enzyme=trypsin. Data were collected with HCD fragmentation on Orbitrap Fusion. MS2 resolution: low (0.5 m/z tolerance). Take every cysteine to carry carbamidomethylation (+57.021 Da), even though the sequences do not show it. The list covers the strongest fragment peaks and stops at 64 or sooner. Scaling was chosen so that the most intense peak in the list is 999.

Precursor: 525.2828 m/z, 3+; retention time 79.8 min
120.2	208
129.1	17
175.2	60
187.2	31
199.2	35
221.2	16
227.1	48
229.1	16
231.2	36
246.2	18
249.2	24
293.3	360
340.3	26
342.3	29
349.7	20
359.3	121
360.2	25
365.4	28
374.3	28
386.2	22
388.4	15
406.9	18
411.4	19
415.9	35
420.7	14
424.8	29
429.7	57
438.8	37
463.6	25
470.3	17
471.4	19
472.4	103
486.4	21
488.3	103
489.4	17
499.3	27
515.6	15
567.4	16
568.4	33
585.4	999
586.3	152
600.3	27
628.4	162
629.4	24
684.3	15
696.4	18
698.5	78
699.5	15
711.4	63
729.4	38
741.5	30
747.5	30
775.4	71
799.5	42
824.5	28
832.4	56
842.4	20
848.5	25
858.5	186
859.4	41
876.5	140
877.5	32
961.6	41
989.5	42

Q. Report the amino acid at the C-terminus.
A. Arginine (R)

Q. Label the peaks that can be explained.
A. 175.2 y1 +R, 246.2 y2 +A, 359.3 y3 +L, 488.3 y4 +E, 585.4 y5 +P, 293.3 y5++, 698.5 y6 +L, 799.5 y7 +T, 386.2 b4, 499.3 b5 +L, 628.4 b6 +E, 775.4 b7 +F, 876.5 b8 +T, 438.8 b8++, 989.5 b9 +L, 342.3 y3-NH3, 568.4 y5-NH3, 858.5 b8-H2O, 120.2 imm F, 360.2 y3 isotope, 489.4 y4 isotope, 586.3 y5 isotope, 629.4 b6 isotope, 699.5 y6 isotope, 877.5 b8 isotope

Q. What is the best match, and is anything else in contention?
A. GGRDLEFTLPELAR (confidence 0.99)

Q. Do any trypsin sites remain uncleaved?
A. Uncut after R3; total 1.

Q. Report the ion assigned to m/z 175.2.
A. m/z 175.2 = y1; the last residue (R), charge 1+.